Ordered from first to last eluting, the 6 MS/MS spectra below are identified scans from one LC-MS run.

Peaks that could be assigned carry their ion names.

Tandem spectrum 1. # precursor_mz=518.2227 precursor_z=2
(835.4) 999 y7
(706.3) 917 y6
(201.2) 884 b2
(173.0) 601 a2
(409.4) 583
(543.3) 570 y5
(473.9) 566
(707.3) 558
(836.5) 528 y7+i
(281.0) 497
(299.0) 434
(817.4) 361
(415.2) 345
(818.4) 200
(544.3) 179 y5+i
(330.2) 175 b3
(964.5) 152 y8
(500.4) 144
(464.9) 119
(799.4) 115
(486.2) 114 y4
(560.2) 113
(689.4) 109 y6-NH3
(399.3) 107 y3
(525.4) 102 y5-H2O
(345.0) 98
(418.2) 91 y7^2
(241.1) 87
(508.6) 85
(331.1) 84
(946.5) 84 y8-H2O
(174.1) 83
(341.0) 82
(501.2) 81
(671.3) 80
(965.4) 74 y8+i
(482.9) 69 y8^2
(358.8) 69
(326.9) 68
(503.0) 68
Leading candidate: AEEYGSHDK (confidence 0.99)

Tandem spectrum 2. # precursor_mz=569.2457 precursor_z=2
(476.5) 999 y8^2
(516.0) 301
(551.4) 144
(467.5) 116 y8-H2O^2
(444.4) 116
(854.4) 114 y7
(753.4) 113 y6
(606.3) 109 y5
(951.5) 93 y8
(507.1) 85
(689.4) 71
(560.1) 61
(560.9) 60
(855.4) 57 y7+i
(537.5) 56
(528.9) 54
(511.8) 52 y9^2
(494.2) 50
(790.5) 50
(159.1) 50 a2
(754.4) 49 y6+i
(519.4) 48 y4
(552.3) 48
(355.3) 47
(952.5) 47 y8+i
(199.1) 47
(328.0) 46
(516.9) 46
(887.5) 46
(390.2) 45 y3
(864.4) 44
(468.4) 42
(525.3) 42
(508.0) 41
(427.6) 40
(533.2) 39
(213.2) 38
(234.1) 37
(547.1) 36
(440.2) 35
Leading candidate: DAPTM(ox)SESQR (confidence 0.99)

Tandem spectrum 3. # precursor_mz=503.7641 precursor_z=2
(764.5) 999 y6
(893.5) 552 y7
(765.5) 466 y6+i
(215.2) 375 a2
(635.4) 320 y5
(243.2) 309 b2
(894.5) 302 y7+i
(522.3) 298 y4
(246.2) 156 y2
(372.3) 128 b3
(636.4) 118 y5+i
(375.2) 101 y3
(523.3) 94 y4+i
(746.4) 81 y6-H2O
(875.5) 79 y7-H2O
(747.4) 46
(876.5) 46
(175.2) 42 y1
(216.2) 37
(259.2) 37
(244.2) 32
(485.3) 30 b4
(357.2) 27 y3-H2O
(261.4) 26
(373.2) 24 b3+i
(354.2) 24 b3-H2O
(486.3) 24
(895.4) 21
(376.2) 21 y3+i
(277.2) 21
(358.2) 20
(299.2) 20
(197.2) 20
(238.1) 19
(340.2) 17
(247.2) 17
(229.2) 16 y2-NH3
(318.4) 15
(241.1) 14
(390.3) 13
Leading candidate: IEELFEAR (confidence 0.99)

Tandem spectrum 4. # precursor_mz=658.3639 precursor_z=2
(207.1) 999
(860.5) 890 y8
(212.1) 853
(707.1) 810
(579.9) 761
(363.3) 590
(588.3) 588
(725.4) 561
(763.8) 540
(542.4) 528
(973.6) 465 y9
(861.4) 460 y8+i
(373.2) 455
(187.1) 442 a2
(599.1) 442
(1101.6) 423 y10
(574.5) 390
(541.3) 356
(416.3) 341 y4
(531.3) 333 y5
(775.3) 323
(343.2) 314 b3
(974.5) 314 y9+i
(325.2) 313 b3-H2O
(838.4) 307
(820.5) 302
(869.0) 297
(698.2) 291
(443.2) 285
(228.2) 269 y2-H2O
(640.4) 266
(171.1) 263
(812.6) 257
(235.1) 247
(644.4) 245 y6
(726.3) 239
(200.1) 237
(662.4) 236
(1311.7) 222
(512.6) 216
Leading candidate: TIQISELDGLAR (confidence 0.99)

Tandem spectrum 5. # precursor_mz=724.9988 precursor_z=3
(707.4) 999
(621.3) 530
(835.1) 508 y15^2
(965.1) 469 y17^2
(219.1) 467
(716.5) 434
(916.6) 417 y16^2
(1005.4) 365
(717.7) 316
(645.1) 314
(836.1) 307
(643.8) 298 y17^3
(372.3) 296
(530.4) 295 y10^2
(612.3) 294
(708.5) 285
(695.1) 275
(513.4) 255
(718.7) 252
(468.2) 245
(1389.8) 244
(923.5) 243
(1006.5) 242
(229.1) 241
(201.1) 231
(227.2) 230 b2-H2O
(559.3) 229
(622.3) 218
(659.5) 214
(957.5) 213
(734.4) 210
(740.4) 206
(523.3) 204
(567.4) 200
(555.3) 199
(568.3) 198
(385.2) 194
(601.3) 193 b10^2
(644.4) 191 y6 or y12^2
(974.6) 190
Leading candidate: DEPYSFFLDSGRDPDSLGR (confidence 0.90)

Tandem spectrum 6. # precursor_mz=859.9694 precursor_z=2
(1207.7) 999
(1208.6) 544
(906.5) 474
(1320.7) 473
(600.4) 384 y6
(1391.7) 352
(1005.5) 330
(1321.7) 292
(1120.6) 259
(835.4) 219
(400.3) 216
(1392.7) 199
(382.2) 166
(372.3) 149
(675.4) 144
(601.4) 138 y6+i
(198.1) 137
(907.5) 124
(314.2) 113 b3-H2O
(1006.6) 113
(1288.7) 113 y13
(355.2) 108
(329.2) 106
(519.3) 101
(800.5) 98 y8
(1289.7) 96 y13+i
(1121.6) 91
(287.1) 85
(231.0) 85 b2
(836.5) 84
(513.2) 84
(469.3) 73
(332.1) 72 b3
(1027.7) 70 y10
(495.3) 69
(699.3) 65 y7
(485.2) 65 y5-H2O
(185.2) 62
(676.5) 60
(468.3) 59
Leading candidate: TETVGGFNLTVPVSVAK (confidence 0.90)

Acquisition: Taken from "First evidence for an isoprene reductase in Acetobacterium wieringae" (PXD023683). enzyme=trypsin. Fragment spectra were generated by HCD and measured on Orbitrap Fusion Lumos. MS2 resolution: low (0.5 m/z tolerance).